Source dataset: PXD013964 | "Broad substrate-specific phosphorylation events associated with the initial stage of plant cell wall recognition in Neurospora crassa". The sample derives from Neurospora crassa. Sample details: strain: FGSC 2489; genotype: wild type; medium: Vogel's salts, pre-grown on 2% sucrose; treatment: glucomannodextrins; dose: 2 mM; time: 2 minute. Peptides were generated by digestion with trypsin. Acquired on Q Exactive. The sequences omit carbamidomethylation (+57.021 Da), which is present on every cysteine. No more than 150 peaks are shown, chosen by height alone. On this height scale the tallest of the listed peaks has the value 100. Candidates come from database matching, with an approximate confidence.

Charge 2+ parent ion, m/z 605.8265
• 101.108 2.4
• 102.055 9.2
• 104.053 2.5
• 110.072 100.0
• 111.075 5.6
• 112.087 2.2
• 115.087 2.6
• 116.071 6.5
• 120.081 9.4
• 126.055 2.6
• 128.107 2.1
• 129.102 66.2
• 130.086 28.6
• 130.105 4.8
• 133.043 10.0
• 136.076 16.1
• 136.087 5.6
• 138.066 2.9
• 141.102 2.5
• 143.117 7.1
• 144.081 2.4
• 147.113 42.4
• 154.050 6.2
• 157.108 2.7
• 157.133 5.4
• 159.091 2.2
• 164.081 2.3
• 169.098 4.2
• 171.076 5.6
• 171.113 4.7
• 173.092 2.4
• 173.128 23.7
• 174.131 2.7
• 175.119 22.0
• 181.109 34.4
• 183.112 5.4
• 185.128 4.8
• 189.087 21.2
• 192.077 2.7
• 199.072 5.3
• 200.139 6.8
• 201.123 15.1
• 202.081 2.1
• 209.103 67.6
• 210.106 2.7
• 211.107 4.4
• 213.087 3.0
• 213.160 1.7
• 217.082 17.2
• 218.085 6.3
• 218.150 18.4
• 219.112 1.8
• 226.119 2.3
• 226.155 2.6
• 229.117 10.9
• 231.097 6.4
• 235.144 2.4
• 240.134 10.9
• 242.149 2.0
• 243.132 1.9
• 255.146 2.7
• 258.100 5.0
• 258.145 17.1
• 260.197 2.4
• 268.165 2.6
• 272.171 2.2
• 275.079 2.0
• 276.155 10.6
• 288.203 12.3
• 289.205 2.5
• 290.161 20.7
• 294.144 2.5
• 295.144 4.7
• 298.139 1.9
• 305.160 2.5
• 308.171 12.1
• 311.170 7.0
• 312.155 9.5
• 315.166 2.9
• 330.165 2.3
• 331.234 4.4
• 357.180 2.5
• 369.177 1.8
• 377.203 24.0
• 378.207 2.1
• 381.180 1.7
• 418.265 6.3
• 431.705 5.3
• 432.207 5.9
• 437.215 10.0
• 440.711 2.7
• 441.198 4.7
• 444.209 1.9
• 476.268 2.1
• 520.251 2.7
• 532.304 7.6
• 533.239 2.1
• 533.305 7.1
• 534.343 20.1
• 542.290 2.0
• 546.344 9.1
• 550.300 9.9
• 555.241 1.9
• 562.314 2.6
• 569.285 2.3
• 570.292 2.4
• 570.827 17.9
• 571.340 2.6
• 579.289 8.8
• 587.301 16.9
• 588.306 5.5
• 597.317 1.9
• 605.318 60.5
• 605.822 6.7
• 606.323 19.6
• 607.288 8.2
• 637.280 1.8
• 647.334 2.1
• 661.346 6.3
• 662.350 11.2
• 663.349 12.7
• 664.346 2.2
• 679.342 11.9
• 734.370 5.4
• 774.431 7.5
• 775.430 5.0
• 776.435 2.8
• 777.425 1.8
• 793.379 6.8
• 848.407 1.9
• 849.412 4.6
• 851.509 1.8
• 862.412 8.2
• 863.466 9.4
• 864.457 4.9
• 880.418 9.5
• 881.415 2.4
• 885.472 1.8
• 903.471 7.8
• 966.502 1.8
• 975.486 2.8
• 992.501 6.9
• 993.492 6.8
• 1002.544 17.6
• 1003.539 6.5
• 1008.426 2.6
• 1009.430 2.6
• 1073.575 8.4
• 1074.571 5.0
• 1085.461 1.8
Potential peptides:
* HAVELENSLAK, probability 99%
Modified residues: none
Mass error: +2.6 ppm
Explained intensity: 52%
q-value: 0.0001
Source protein: 5-aminolevulinate synthase, mitochondrial (alv-1, Q7RVY5)
Protein's organism: Neurospora crassa
Measured neutral mass: 1209.638 Da
Order taken from the database: none
Ion assignments:
110.072	imm H
209.103	b2
129.102	y1-18
147.113	y1
181.109	a2
130.086	y1-17
290.161	b3-18
218.150	y2
1002.544	y9
258.145	y5-17^2+
201.123	y2-17
308.171	b3
679.342	b6
229.117	int VE
437.215	b4
550.300	b5
880.418	b8
102.055	imm E
1073.575	y10
862.412	b8-18
903.471	y8
532.304	y5
774.431	y7
143.117	int AV-28
793.379	b7
200.139	y2-18
993.492	b9
605.822	precursor^2+
1003.539	y9 M+1
661.346	y6
418.265	y4
111.075	imm H M+1
157.133	int LA-28
431.705	b8-18^2+
775.430	y7 M+1
1074.571	y10 M+1
130.105	y1-18 M+1
185.128	int LA
171.113	int AV
331.234	y3
211.107	int VE-18
315.166	int NSL
975.486	b9-18
776.435	y7 M+2
440.711	b8^2+
210.106	b2 M+1
101.108	imm K
881.415	b8 M+1
202.081	int NS
444.209	int LENS
597.317	precursor-17^2+
243.132	int EL
885.472	y8-18